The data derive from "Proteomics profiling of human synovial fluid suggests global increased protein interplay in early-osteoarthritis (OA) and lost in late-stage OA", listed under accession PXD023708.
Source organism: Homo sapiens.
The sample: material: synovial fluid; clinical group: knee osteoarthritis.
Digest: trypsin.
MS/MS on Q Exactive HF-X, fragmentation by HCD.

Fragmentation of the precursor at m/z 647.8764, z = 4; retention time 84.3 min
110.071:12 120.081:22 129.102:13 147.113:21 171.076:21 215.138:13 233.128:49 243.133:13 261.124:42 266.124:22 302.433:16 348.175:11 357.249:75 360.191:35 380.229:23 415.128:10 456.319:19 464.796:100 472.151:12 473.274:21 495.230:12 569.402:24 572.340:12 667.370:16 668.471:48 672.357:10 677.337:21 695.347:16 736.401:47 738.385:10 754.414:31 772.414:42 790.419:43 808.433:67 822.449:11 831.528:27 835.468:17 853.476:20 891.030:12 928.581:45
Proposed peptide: HQQTVTIPPK(cam)SSLSVPYVIVPLK (confidence 65%) or none of these (confidence 35%)
Neutral mass: 2587.476 Da
Peak assignments:
- 464.796: y8++
- 357.249: y3
- 808.433: b7
- 233.128: internal PY-CO
- 668.471: y6
- 928.581: y8
- 790.419: b7-H2O
- 261.124: internal PY
- 772.414: b14-H2O++
- 360.191: internal VPY
- 831.528: y7
- 569.402: y5
- 380.229: internal PPK(cam)
- 266.124: b2
- 677.337: b6-H2O
- 473.274: internal K(cam)SSL
- 147.113: y1
- 456.319: y4
- 695.347: b6
- 129.102: y1-H2O
- 215.138: internal TI
- 891.030: y16++
- 495.230: b4
- 110.071: imm H
- 572.340: internal PYVIV
- 348.175: b6++
- 672.357: b12-H2O++